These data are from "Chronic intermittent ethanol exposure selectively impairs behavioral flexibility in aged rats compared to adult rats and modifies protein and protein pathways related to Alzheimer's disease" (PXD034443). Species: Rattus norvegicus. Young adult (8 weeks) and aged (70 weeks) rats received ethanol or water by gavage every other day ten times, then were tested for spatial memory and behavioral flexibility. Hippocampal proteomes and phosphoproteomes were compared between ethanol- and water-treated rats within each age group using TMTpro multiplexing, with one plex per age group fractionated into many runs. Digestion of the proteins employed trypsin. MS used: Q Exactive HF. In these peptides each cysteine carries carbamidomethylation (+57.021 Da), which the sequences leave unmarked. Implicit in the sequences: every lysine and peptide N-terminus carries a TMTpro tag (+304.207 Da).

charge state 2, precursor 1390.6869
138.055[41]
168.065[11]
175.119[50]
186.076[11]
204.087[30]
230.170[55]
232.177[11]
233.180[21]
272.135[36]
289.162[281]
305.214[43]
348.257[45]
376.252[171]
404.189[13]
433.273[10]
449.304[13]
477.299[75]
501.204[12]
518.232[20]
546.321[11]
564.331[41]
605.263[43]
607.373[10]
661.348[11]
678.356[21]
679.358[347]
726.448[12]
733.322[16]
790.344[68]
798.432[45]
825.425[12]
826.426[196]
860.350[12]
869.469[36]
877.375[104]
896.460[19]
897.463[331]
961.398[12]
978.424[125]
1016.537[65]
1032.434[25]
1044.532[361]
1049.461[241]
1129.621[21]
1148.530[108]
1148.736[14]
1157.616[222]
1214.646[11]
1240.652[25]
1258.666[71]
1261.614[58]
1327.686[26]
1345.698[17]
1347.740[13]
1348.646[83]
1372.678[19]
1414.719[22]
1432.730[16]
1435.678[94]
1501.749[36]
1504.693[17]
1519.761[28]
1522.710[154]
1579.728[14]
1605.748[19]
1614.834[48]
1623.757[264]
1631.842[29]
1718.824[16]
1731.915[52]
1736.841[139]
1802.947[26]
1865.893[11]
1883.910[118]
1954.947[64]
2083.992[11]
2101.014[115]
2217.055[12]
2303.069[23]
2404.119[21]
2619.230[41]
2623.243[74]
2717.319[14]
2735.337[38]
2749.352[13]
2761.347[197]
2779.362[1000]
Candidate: ATSDFAFITSSSLVATSGQSNDNR
Reliability: 99%
Mods: only the fixed ones
Formula: C111[13C]7H187N31[15N]2O44
Precursor error: +0.3 ppm
Bonds covered: 23 of 23
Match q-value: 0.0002
Protein: Dmx-like 2 (Dmxl2, F1M3W5)
Observed mass: 2779.359 Da
Residues whose order the peaks leave open: none
Matched peaks: 175.119 (y1), 272.135 (y2-NH3), 289.162 (y2), 305.214 (tag ion), 348.257 (a1), 376.252 (b1), 404.189 (y3), 449.304 (a2), 477.299 (b2), 501.204 (y4-NH3), 518.232 (y4), 546.321 (b3-H2O), 564.331 (b3), 605.263 (y5), 661.348 (b4-H2O), 679.358 (b4), 733.322 (y6), 790.344 (y7), 798.432 (a5), 826.426 (b5), 860.350 (y8-NH3), 869.469 (a6), 877.375 (y8), 897.463 (b6), 961.398 (y9-NH3), 978.424 (y9), 1016.537 (a7), 1032.434 (y10-NH3), 1044.532 (b7), 1049.461 (y10), 1129.621 (a8), 1148.530 (y11), 1157.616 (b8), 1240.652 (b9-H2O), 1258.666 (b9), 1261.614 (y12), 1327.686 (b10-H2O), 1345.698 (b10), 1348.646 (y13), 1414.719 (b11-H2O), 1432.730 (b11), 1435.678 (y14), 1501.749 (b12-H2O), 1504.693 (y15-H2O), 1519.761 (b12), 1522.710 (y15), 1605.748 (y16-H2O), 1614.834 (b13-H2O), 1623.757 (y16), 1718.824 (y17-H2O), 1731.915 (b14), 1736.841 (y17), 1802.947 (b15), 1865.893 (y18-H2O), 1883.910 (y18), 1954.947 (y19), 2083.992 (y20-H2O), 2217.055 (y21)